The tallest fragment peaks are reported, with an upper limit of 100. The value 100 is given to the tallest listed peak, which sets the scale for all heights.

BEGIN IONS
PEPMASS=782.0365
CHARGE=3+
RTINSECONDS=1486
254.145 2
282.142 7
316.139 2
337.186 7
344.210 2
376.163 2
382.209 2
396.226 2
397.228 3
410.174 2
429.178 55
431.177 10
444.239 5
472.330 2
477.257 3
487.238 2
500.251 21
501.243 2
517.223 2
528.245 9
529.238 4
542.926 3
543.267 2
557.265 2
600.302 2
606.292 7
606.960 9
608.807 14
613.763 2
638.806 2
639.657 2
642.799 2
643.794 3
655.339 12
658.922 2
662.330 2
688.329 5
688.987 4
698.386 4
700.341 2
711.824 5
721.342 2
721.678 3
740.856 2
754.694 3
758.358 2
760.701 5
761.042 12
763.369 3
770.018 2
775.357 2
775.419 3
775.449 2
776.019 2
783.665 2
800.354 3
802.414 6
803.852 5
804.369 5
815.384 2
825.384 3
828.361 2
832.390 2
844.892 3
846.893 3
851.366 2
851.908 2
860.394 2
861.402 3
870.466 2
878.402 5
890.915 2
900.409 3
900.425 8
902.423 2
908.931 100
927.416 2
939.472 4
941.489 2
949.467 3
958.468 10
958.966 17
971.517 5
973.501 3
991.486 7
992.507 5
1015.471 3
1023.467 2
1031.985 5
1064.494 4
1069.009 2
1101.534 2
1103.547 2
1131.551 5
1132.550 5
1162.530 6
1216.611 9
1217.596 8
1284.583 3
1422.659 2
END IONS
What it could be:
#1 [Gln->pyro-Glu]-QAVM[Oxidation]VPLGQHSEEHFPNPEAK, 99%
Elemental formula: C103H154N28O33S
Theoretical neutral mass: 2343.0954 Da
Share of listed intensity explained: 55%
From protein: Polyunsaturated fatty acid lipoxygenase ALOX15 (Alox15, P39654)
Organism: Mus musculus
Peaks accounted for: a3 (254.145) | b3 (282.142) | PLGQ internal (396.226) | GQHS internal (410.174) | b4 (429.178) | y4 (444.239) | a5 (500.251) | b5 (528.245) | b12++ (638.806) | y11++ (642.799) | y6 (655.339) | y18+++ (688.329) | prec-CH4SO+++ (760.701) | prec-CH4SO+++ 13C (761.042) | y13++ (775.357) | y7 (802.414) | y14++ (803.852) | y15-NH3++ (851.908) | y15++ (860.394) | y16-NH3++ (900.425) | y16++ (908.931) | y8 (939.472) | y17-H2O++ (949.467) | y17++ (958.468) | y17++ 13C (958.966) | y18-NH3++ (1023.467) | y18++ (1031.985) | y11 (1284.583)

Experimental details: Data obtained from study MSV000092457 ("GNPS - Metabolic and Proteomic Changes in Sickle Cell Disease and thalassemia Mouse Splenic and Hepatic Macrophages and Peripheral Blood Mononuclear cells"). This one is from Mus musculus. The study asks how macrophage metabolism and proteome are reprogrammed in two mouse models of beta-globin disorders: Berkeley sickle cell mice (Berk-ss) and beta-thalassemia mice (Hbbth3/+). Both are compared with background C57BL6/J mice. Spleen macrophages, liver macrophages and peripheral blood mononuclear cells were profiled by metabolomics and proteomics. Recorded for this sample: material: spleen macrophages; health: beta-thalassemia; genotype: Hbbth3/+ (heterozygous beta1/beta2 globin deletion). Digestion enzyme: trypsin. Data acquired on timsTOF Pro 2.